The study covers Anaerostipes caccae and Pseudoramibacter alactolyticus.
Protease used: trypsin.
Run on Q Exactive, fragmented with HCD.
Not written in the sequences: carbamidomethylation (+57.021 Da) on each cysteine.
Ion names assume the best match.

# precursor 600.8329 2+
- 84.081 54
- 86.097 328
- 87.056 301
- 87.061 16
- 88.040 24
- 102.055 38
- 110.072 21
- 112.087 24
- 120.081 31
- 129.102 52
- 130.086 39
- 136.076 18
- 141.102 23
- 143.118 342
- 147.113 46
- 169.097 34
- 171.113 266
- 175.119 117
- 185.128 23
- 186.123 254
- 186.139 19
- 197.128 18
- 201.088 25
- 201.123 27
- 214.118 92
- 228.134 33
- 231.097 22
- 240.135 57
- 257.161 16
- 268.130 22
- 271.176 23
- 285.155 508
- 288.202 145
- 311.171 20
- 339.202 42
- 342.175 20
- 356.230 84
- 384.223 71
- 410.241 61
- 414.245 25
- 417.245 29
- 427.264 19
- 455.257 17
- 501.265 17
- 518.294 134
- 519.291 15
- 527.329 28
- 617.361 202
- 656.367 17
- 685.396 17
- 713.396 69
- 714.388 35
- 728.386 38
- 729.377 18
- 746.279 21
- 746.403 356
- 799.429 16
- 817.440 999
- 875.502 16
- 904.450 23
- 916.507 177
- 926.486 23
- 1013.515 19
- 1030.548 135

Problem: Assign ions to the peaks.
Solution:
ion	m/z
imm L/I	86.097
imm N	87.056
imm E	102.055
imm R-NH3	112.087
a2+	143.118
b2+	171.113
y1+	175.119
int NV-CO	186.123
int AE	201.088
int VT	201.123
int NV	214.118
int LN	228.134
int TE	231.097
a3+	257.161
b3-NH3+	268.130
y2-NH3+	271.176
b3+	285.155
y2+	288.202
a4+	356.230
b4+	384.223
y3+	417.245
a5+	427.264
b5+	455.257
y4-NH3+	501.265
y4+	518.294
y5+	617.361
y6-H2O+	728.386
y6-NH3+	729.377
y6+	746.403
y7-H2O+	799.429
y7+	817.440
y8+	916.507
y9-NH3+	1013.515
y9+	1030.548

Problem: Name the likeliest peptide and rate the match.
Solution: GLNVAEVTELR
Match probability: 0.99

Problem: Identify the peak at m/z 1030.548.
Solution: The signal at m/z 1030.548 is annotated y9+: the last 9 residues (NVAEVTELR), charge 1+.

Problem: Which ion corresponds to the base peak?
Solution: Peak m/z 817.440 -> y7+: the last 7 residues (AEVTELR), charge 1+.